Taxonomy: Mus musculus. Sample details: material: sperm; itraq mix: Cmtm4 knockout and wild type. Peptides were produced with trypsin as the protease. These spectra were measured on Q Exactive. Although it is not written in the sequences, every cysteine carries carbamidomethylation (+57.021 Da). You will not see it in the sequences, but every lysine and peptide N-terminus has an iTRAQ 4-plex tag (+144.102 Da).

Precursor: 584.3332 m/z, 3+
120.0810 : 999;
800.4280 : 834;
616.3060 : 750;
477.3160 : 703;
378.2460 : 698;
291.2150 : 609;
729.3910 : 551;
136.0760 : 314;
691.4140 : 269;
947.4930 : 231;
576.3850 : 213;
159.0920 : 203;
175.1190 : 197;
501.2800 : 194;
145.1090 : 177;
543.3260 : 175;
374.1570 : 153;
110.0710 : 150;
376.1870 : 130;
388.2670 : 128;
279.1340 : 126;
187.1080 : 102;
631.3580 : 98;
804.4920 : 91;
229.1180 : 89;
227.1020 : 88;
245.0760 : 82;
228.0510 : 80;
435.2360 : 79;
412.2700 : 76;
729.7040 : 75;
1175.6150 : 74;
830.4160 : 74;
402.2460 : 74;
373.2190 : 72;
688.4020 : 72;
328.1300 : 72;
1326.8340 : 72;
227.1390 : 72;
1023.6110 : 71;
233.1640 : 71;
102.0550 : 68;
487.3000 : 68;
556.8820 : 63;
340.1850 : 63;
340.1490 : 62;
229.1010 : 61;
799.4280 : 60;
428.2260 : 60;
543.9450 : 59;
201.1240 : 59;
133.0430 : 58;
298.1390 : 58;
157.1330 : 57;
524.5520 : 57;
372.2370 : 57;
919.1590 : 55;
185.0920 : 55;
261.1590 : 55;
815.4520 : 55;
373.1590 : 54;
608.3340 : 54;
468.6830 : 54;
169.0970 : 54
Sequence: EVQDLAFLDVVSK
ID confidence: very strong, 99%
Lower-ranked matches: none close
Modifications: only the fixed ones; Elemental formula: C74[13C]6H131N17[15N]2O24; Matched intensity: 66%; Cleavages seen: 11 of 12; Protein match: Rap1 GTPase-GDP dissociation stimulator 1 (Rap1gds1, E9Q912); Residues: 571-583; Protein's organism: Mus musculus; Observed mass: 1749.978 Da; Order not shown by the fragments: E1-V2
Ion assignments:
120.0810 : 999 = Imm-F;
800.4280 : 834 = b6;
616.3060 : 750 = b4;
477.3160 : 703 = y3;
378.2460 : 698 = y2;
291.2150 : 609 = y1;
729.3910 : 551 = b5;
136.0760 : 314 = unknown;
691.4140 : 269 = y5;
947.4930 : 231 = b7;
576.3850 : 213 = y4;
159.0920 : 203 = unknown;
175.1190 : 197 = unknown;
501.2800 : 194 = b3;
145.1090 : 177 = cleaved tag;
543.3260 : 175 = unknown;
374.1570 : 153 = unknown;
110.0710 : 150 = unknown;
376.1870 : 130 = internal FLD;
388.2670 : 128 = unknown;
279.1340 : 126 = unknown;
187.1080 : 102 = internal VS;
631.3580 : 98 = unknown;
804.4920 : 91 = y6;
229.1180 : 89 = internal DL;
227.1020 : 88 = unknown;
245.0760 : 82 = unknown;
228.0510 : 80 = unknown;
435.2360 : 79 = unknown;
412.2700 : 76 = unknown;
729.7040 : 75 = unknown;
1175.6150 : 74 = b9;
830.4160 : 74 = unknown;
402.2460 : 74 = unknown;
373.2190 : 72 = b2;
688.4020 : 72 = unknown;
328.1300 : 72 = unknown;
1326.8340 : 72 = unknown;
227.1390 : 72 = unknown;
1023.6110 : 71 = unknown;
233.1640 : 71 = internal FL-28;
102.0550 : 68 = Imm-E;
487.3000 : 68 = unknown;
556.8820 : 63 = unknown;
340.1850 : 63 = unknown;
340.1490 : 62 = unknown;
229.1010 : 61 = unknown;
799.4280 : 60 = unknown;
428.2260 : 60 = unknown;
543.9450 : 59 = unknown;
201.1240 : 59 = internal DL-28;
133.0430 : 58 = unknown;
298.1390 : 58 = unknown;
157.1330 : 57 = unknown;
524.5520 : 57 = unknown;
372.2370 : 57 = unknown;
919.1590 : 55 = unknown;
185.0920 : 55 = unknown;
261.1590 : 55 = internal FL;
815.4520 : 55 = unknown;
373.1590 : 54 = unknown;
608.3340 : 54 = unknown;
468.6830 : 54 = unknown;
169.0970 : 54 = internal VS-18